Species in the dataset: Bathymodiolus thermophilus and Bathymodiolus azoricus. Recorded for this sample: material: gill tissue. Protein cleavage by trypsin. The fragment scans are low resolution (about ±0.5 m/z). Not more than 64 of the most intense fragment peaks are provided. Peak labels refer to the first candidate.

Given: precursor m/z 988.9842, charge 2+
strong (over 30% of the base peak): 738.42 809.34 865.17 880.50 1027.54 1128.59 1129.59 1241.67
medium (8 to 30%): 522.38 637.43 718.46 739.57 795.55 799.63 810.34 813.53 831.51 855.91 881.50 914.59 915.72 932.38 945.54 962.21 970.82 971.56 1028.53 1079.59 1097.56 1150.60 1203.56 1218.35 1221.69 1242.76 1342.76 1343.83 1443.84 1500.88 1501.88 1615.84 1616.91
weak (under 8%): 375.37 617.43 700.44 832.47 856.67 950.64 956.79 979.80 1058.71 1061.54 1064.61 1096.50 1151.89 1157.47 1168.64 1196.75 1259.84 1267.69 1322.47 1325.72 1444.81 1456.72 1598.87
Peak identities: 375.37 (y3 +EAR); 522.38 (y4 +F); 637.43 (y5 +D); 738.42 (y6 +T); 809.34 (y7 +A); 880.50 (y8 +A); 1027.54 (y9 +F); 1128.59 (y10 +T); 1241.67 (y11 +L); 1342.76 (y12 +T); 1443.84 (y13 +T); 1500.88 (y14 +G); 1615.84 (y15 +N[+0.9840]); 865.17 (y16++ +L); 950.64 (b9); 1097.56 (b10 +F); 1168.64 (b11 +A); 1325.72 (y12-NH3); 1598.87 (y15-NH3); 799.63 (y15-H2O++); 617.43 (b6-H2O); 718.46 (b7-H2O); 831.51 (b8-H2O); 1079.59 (b10-H2O); 1150.60 (b11-H2O); 1221.69 (b12-H2O); 739.57 (y6 iso1); 810.34 (y7 iso1); 881.50 (y8 iso1); 1028.53 (y9 iso1); 1129.59 (y10 iso1); 1242.76 (y11 iso1); 1343.83 (y12 iso1); 1444.81 (y13 iso1); 1501.88 (y14 iso1); 1616.91 (y15 iso1)
ID: FTLN[+0.9840]GTTLTFAATDFEAR (fairly confident)
Modified residues: deamidation on N4
Formula: C89H133N21O30
Error: +0.6 ppm
Cleavages seen: 14 of 17
Order not shown by the fragments: F1-T2, E16-R18